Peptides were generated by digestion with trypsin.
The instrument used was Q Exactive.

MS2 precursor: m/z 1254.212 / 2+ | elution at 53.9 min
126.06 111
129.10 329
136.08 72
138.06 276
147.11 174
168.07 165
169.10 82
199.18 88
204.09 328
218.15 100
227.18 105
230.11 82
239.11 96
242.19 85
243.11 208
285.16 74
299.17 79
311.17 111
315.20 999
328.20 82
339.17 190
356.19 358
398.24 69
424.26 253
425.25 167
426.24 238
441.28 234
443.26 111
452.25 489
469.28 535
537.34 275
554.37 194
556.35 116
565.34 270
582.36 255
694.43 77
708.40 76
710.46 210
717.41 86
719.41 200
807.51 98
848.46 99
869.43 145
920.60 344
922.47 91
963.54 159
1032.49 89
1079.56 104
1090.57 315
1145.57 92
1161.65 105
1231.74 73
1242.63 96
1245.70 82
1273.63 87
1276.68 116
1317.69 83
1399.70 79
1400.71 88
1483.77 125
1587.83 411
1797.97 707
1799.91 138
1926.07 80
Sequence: LLGNALKPIPVDDSLLEYLQPAK
Assignment confidence: very strong
Formula: C116H191N27O34
Monoisotopic mass: 2506.4047 Da
Bond coverage: 17 of 22
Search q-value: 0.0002
Order not shown by the fragments: G3-N4, P10-D12
Peak labels: y1-H2O = 129.10 | immonium Y = 136.08 | y1 = 147.11 | internal-PA = 169.10 | a2 = 199.18 | y2 = 218.15 | b2 = 227.18 | internal-LK = 242.19 | internal-GNA = 243.11 | internal-LGN = 285.16 | internal-NAL = 299.17 | y3 = 315.20 | internal-LGNA = 356.19 | b4 = 398.24 | y4-H2O = 425.25 | y4-NH3 = 426.24 | a5 = 441.28 | y4 = 443.26 | b5-NH3 = 452.25 | b5 = 469.28 | a6 = 554.37 | y5 = 556.35 | b6-NH3 = 565.34 | b6 = 582.36 | b14-H2O 2+ = 708.40 | b7 = 710.46 | b14 2+ = 717.41 | y6 = 719.41 | b8 = 807.51 | y7 = 848.46 | b9 = 920.60 | y17 2+ = 963.54 | y10 = 1161.65 | b12 = 1231.74 | prec-NH3 2+ = 1245.70 | y11 = 1276.68 | y14 = 1587.83 | y16 = 1797.97 | y17 = 1926.07